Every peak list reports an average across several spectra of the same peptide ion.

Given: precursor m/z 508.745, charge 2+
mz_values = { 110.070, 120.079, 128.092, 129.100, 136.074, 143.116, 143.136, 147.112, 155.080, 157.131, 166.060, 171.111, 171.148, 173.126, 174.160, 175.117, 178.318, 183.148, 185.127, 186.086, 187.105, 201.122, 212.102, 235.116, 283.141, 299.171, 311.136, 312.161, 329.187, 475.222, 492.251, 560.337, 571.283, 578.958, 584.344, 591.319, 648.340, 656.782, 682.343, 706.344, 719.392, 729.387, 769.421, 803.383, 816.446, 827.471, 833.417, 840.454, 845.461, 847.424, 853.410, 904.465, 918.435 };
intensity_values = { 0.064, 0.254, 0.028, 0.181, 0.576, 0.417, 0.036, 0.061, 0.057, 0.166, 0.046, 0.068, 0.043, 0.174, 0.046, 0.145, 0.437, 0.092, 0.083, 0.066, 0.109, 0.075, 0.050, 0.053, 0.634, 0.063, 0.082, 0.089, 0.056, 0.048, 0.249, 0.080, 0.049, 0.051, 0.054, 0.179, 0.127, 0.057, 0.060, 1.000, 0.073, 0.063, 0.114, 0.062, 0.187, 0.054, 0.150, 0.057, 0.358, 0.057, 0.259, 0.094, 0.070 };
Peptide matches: {"YFN(deam)VYGPR": "firm, 99%"}
Theoretical neutral mass: 1015.4763 Da; Matched intensity: 47%; Protein: ADP-L-glycero-D-manno-heptose-6-epimerase (hldD, P67910); Position in protein: 167-174; Taxon: Escherichia coli; Order not shown by the fragments: G6-P7
Peaks accounted for:
120.079,Imm-F
136.074,Imm-Y
155.080,int. GP
175.117,y1
283.141,a2
311.136,b2
312.161,y3-NH3
329.187,y3
475.222,y4-NH3
492.251,y4
591.319,y5
706.344,y6
853.410,y7

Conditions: The specimen is from Escherichia coli. The spectra were recorded with HCD fragmentation.